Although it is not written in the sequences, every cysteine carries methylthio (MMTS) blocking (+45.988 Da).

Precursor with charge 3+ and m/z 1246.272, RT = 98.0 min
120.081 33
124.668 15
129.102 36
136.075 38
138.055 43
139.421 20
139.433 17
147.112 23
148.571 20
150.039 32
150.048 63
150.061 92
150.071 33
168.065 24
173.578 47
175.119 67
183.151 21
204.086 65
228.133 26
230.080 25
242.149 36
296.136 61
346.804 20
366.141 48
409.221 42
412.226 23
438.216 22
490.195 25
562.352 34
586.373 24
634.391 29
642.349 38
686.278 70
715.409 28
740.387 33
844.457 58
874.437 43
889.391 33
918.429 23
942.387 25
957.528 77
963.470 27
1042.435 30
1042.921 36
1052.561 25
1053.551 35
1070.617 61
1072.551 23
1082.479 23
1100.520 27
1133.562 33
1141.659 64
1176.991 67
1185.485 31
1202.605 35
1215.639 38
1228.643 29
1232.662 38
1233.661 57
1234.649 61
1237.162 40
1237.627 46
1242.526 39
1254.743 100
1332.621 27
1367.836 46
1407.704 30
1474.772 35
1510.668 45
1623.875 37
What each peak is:
- 1254.743: y11
- 957.528: y8
- 686.278: b6
- 175.119: y1
- 1176.991: b22-NH3^2+
- 1141.659: y10
- 296.136: b3
- 1070.617: y9
- 844.457: y7
- 1367.836: y12
- 409.221: b4
- 1185.485: b22^2+
- 1042.435: b19^2+
- 715.409: y6
- 1332.621: b12
- 942.387: b17^2+
- 586.373: y5
- 1082.479: b10
- 148.571: b3^2+
Ranked matches:
* SAHLCQPEGIHICDGTEAENTAILALLEEQGLIR [strong, 90%]
Modifications: only the fixed ones
Chemical formula: C157H258N44O53S4
Theoretical neutral mass: 3735.7729 Da
Intensity explained: 34%
Bonds covered: 16 of 33
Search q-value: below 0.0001
Protein match: Phosphoenolpyruvate carboxykinase [GTP], mitochondrial (Pck2, Q8BH04)
Organism: Mus musculus
Precursor neutral mass: 3735.794 Da

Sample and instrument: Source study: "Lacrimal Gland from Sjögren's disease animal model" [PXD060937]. Organism of origin: Mus musculus. Sample details: material: lacrimal gland; strain: NOR/LtJ (NOD-derived); health: Sjögren's disease model (dry eye); time: 38 weeks of age; extract: urea lysate, S-Trap tryptic digest. Protease: trypsin. Instrument = Orbitrap Fusion ETD; fragmentation = HCD.